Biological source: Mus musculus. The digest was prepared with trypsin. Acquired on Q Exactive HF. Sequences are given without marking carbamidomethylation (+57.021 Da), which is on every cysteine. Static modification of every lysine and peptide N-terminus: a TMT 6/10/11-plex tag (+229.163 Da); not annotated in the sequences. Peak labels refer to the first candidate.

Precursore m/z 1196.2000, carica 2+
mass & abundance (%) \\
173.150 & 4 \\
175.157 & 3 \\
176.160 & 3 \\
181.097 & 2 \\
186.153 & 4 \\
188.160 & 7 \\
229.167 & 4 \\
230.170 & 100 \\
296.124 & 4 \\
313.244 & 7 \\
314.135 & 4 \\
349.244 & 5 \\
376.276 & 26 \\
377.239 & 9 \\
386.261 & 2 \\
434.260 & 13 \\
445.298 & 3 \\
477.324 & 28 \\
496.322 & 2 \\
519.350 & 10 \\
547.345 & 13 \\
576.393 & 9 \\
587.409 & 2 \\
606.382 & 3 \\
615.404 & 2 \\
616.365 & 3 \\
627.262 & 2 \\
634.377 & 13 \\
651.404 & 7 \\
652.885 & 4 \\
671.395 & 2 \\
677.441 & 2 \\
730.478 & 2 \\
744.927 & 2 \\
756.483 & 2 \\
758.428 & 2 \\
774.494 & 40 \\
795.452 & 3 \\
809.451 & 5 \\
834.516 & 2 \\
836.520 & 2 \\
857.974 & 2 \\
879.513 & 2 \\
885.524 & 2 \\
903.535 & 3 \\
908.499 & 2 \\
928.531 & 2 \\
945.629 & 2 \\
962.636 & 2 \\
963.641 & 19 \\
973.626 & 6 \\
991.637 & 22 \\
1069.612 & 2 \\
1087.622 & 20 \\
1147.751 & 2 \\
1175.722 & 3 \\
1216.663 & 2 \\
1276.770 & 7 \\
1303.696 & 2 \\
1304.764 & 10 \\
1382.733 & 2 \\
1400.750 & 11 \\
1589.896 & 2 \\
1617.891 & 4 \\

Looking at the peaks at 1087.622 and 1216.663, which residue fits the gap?
The gap comes to 129.041. The residue that fits is glutamate (E), residue mass 129.043.

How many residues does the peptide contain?
Residue count: 16.

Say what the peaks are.
y1 at 376.28; y2 at 477.32; y3 at 576.39; y4 at 677.44; y5 at 774.49; y6 at 903.54; y8 at 1087.62; y9 at 1216.66; y10 at 1303.70; y11 at 1400.75; y12(2+) at 879.51; b1 at 377.24; b2 at 434.26; b3 at 547.35; b4 at 634.38; b5 at 991.64; b7 at 1175.72; b8 at 1304.76; b8(2+) at 652.89; b10(2+) at 744.93; b11 at 1617.89; b11(2+) at 809.45; b12(2+) at 857.97; b13(2+) at 908.50; y5-18 at 756.48; y6-18 at 885.52; y8-18 at 1069.61; y11-18 at 1382.73; b4-18 at 616.37; b5-18 at 973.63; a1 at 349.24; a3 at 519.35; a4 at 606.38; a5 at 963.64; a8 at 1276.77; a11 at 1589.90; int. PSE-18 at 296.12; int. PSE at 314.14; int. SK at 445.30; int. GLSK at 615.40; int. PSEPSE at 627.26; int. KPSE at 671.40; cleaved tag at 230.17

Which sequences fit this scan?
FGLSKPSEPSEPTVTK (confidence 0.99)

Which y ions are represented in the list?
y1, y2, y3, y4, y5, y6, y8, y9, y10, y11 and y12.

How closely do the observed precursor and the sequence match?
m/z (calc) = 1196.1906; error = +7.9 ppm.

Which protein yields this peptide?
Titin (Ttn, A2ASS6), residues 32989 to 33004.

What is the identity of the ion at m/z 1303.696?
Peak at m/z 1303.696, assigned y10: the last 10 residues (SEPSEPTVTK), charge 1+.